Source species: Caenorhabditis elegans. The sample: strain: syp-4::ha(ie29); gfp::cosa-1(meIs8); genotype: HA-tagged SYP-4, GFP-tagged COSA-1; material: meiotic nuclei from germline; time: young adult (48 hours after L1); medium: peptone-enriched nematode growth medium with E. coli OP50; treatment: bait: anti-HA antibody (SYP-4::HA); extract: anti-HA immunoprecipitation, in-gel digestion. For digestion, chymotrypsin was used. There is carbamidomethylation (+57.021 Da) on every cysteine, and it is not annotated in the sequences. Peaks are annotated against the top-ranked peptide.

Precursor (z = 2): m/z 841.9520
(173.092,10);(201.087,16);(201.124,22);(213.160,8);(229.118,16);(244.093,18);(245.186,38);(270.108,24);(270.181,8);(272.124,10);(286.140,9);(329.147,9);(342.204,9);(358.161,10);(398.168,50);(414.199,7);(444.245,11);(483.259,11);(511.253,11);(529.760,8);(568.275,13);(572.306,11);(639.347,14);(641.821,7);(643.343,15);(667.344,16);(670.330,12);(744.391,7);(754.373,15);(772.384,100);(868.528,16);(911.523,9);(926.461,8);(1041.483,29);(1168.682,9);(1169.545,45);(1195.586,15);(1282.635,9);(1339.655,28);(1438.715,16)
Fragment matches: y2 +LL 245.186 | y9 911.523 | b4 444.245 | b5 +Q 572.306 | b6 +A 643.343 | b7 +E 772.384 | b9 +PG 926.461 | b10 +D 1041.483 | b11 +Q 1169.545 | b12 +L 1282.635 | b12 2+ 641.821 | b13 +G 1339.655 | b13 2+ 670.330 | b14 +V 1438.715 | b7-H2O 754.373 | a7 744.391 | AE-CO internal 173.092 | AE internal 201.087 | TV internal 201.124 | VL internal 213.160 | DQ internal 244.093 | PGD internal 270.108 | LGV internal 270.181 | QAE internal 329.147 | PGDQ internal 398.168 | VDQA internal 414.199 | PGDQL internal 511.253 | PGDQLG internal 568.275
Peptide call: KTVDQAEPGDQLGVLL (secure)
PTMs: none
Chemical formula: C73H123N19O26
Theoretical neutral mass: 1681.8887 Da
Share of listed intensity explained: 80%
Bond coverage: 10 of 15
Observed mass: 1681.889 Da
Order not fixed by the main ion series: K1-D4, P8-G9